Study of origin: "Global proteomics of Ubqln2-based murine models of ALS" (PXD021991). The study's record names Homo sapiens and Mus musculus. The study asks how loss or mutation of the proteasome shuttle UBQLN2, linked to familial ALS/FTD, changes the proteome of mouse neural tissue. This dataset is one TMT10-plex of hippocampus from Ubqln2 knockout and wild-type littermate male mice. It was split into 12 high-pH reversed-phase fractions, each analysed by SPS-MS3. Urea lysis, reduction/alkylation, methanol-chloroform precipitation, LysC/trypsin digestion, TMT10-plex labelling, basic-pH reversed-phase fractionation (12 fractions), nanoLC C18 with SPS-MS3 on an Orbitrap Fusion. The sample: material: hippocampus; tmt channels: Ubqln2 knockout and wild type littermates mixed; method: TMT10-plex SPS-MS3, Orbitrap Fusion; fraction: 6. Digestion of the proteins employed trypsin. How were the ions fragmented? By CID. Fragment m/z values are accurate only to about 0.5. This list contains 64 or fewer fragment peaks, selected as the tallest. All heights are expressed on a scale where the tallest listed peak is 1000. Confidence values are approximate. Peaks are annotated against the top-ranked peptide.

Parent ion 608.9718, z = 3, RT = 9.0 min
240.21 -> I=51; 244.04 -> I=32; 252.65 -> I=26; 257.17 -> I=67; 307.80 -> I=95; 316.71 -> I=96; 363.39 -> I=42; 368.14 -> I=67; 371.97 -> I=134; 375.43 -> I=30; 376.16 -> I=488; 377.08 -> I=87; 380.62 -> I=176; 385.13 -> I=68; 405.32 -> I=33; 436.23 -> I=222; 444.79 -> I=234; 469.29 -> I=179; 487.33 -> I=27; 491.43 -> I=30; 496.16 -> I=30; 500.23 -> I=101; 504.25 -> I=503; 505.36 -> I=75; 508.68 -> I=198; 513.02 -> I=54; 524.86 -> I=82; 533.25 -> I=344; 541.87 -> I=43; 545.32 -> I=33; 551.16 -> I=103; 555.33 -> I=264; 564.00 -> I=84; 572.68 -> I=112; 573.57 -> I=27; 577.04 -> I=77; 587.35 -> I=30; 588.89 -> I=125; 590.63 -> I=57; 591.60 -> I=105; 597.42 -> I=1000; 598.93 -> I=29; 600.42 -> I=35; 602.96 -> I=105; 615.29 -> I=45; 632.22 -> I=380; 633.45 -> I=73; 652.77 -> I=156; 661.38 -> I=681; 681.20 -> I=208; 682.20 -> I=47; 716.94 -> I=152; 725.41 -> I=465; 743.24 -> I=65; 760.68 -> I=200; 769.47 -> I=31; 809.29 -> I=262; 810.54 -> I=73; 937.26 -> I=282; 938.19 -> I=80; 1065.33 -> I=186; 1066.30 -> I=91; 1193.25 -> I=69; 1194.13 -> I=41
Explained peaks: 376.16 y1 +K(tmt), 504.25 y2 +Q, 252.65 y2++, 632.22 y3 +Q, 316.71 y3++, 380.62 y4++ +Q, 444.79 y5++ +Q, 508.68 y6++ +Q, 572.68 y7++ +Q, 769.47 y10++ +HQQ, 551.16 y11+++ +N, 681.20 b5, 809.29 b6 +Q, 405.32 b6++, 937.26 b7 +Q, 469.29 b7++, 1065.33 b8 +Q, 533.25 b8++, 597.42 b9++ +Q, 661.38 b10++ +Q, 725.41 b11++ +Q, 615.29 y3-NH3, 743.24 y4-NH3, 652.77 b10-NH3++ or b10-H2O++, 602.96 prec-H2O+++, 377.08 y1 M+1, 505.36 y2 M+1, 682.20 b5 M+1, 938.19 b7 M+1, 1066.30 b8 M+1
ID: (ac)-MNHQQQQQQQQK(tmt)
Est. probability: 99%
Formula: C71[13C]4H122N25[15N]O25S
Mass error: +2.0 ppm
Cleavages seen: 9 of 11
Protein: Ubiquitin carboxyl-terminal hydrolase 7 (Usp7, Q6A4J8)
Protein positions: 1-12
Species: Mus musculus
Neutral mass: 1823.894 Da